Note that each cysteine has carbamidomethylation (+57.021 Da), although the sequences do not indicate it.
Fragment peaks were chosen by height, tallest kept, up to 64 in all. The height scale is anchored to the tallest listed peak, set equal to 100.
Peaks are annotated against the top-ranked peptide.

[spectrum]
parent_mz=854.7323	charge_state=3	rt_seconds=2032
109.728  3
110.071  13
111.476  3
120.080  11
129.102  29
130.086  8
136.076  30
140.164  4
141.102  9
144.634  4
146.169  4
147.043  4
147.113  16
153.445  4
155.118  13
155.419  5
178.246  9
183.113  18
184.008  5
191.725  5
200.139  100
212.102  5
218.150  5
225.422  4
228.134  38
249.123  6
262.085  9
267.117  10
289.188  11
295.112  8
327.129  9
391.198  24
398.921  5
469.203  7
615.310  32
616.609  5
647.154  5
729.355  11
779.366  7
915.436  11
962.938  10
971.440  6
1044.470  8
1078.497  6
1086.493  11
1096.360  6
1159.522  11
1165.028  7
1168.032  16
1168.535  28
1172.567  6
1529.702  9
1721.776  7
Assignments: y1 (147.11) | y2 (218.15) | y3 (289.19) | y6 (615.31) | y7 (729.36) | y8 (915.44) | y9 (1044.47) | y10 (1172.57) | y13 (1529.70) | y16^2 (971.44) | y18^2 (1086.49) | y19^2 (1168.03) | b2 (228.13) | b3 (391.20) | y1-H2O (129.10) | y1-NH3 (130.09) | y16-NH3^2 (962.94) | y19-NH3^2 (1159.52) | a2 (200.14) | int NP (212.10) | int YM-CO (267.12) | int YM (295.11) | int PND (327.13) | int PNDAA (469.20) | imm H (110.07) | imm F (120.08) | imm Y (136.08) | y19^2 M+1 (1168.54)
Putative peptide: NIYMVQFHNENKEWNPNDAAK (confident)
Modified residues: none
Formula: C113H164N32O35S
Theoretical neutral mass: 2561.1758 Da
Matched intensity: 76%
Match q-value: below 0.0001

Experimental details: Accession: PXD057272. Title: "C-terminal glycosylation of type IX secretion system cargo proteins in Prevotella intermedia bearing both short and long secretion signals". Sample species: Prevotella intermedia ATCC 25611 = DSM 20706. Experimental condition: strain: ATCC 25611; medium: brain-heart infusion and tryptic soy broth with hemin, vitamin K and cysteine; time: 24 h growth. The sample was digested using trypsin. Instrument for these spectra: Orbitrap Fusion Lumos.